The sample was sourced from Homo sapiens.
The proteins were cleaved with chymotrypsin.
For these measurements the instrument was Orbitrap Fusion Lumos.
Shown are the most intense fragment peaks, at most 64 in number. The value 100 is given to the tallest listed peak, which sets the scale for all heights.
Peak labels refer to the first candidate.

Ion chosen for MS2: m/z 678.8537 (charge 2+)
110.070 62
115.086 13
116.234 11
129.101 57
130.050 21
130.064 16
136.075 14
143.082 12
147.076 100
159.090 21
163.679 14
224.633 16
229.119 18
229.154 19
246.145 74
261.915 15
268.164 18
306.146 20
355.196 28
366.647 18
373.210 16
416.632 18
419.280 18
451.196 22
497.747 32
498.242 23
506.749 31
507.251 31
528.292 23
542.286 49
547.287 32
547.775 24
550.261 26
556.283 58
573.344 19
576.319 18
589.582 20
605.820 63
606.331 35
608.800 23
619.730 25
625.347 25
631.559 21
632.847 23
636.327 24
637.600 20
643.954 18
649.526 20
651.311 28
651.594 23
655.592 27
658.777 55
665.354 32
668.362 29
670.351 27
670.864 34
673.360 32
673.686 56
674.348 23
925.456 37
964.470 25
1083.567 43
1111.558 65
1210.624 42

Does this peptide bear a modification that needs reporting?
Negative.

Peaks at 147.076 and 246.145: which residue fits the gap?
The spacing comes out at 99.069. That corresponds to valine (V), residue mass 99.068.

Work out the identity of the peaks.
y1 at 147.076 | y2 at 246.145 | b4 at 528.292 | b5 at 625.347 | b7 at 925.456 | b8++ at 506.749 | b9 at 1111.558 | b9++ at 556.283 | b10 at 1210.624 | b10++ at 605.820 | y1-NH3 at 130.050 | y2-NH3 at 229.119 | b8-H2O++ at 497.747 | b8-NH3++ at 498.242 | b9-H2O++ at 547.287 | b9-NH3++ at 547.775 | a9 at 1083.567 | parent-NH3++ at 670.351 | W immonium at 159.090 | b8++ iso1 at 507.251

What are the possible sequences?
KRENPNWSVVQ (firm, 99%)